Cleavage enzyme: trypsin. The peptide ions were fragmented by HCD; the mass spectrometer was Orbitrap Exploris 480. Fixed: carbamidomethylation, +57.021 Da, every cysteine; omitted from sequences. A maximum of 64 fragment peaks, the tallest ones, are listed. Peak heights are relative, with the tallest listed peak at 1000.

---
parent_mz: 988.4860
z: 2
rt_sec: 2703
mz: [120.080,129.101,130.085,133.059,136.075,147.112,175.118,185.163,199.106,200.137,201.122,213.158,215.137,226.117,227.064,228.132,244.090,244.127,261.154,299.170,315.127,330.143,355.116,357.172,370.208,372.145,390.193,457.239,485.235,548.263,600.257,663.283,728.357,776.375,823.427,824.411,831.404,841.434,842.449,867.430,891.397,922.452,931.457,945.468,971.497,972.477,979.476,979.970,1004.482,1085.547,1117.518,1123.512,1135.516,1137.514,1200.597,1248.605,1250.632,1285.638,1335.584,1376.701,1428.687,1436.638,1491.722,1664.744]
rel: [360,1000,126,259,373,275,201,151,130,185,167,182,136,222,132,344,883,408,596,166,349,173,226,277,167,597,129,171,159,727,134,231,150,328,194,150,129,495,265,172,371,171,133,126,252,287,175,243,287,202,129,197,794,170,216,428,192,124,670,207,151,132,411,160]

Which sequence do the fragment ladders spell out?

The precursor at m/z 988.4860 with charge 2+ has a neutral mass of 1974.957 Da.

y-ion series, C-terminus onward, starting at 19.018 (water plus a proton):
y1 147.112: +128.094 = K
y2 261.154: +114.042 = N
y3 390.193: +129.039 = E
y5 548.263: +158.070 = a gap (could be A + S, or G + T, in either order)
y6 663.283: +115.020 = D
y7 776.375: +113.092 = L/I
y8 891.397: +115.022 = D
y9 1004.482: +113.085 = L/I
y10 1135.516: +131.034 = M
y11 1248.605: +113.089 = L/I
y12 1376.701: +128.096 = K
y13 1491.722: +115.021 = D
Remainder from the last y ion to MH+: 484.24 = a stretch that the mass alone does not identify

b fragments, read from the N-terminus, starting with one proton (1.007):
b2 244.090: +243.083 = a gap (could be D + Q, or E + N, or G + W, in either order)
b3 315.127: +71.037 = A
b4 372.145: +57.018 = G
b5 485.235: +113.090 = L/I
b6 600.257: +115.022 = D
b7 728.357: +128.100 = K
b8 841.434: +113.077 = L/I
b9 972.477: +131.043 = M
b10 1085.547: +113.070 = L/I
b ion 1428.687: +343.140 = a stretch that the mass alone does not identify

Together the steps give <gap 243.083>AGLDKLMLDLD<gap 158.070>ENK, with each open stretch written as its mass. Any L could be I.

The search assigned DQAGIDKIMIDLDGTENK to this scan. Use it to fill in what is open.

DQ accounts for the 243.083 gap (calc. 243.086).
GT accounts for the 158.070 gap (calc. 158.069).
The peptide's calculated mass is 1974.957 Da.

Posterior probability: 0.99
Interpreted peaks: 129.101 -> y1-H2O, 130.085 -> y1-NH3, 147.112 -> y1, 227.064 -> b2-NH3, 244.090 -> b2, 244.127 -> y2-NH3, 261.154 -> y2, 315.127 -> b3, 355.116 -> b4-NH3, 357.172 -> internal-AGID, 370.208 -> internal-QAGI, 372.145 -> b4, 390.193 -> y3, 457.239 -> a5, 485.235 -> b5, 548.263 -> y5, 600.257 -> b6, 663.283 -> y6, 728.357 -> b7, 776.375 -> y7, 823.427 -> b8-H2O, 824.411 -> b8-NH3, 831.404 -> y15²⁺, 841.434 -> b8, 891.397 -> y8, 922.452 -> y17-NH3²⁺, 972.477 -> b9, 979.476 -> parent-H2O²⁺, 979.970 -> parent-NH3²⁺, 1004.482 -> y9, 1085.547 -> b10, 1117.518 -> y10-H2O, 1135.516 -> y10, 1200.597 -> b11, 1248.605 -> y11, 1376.701 -> y12, 1428.687 -> b13, 1491.722 -> y13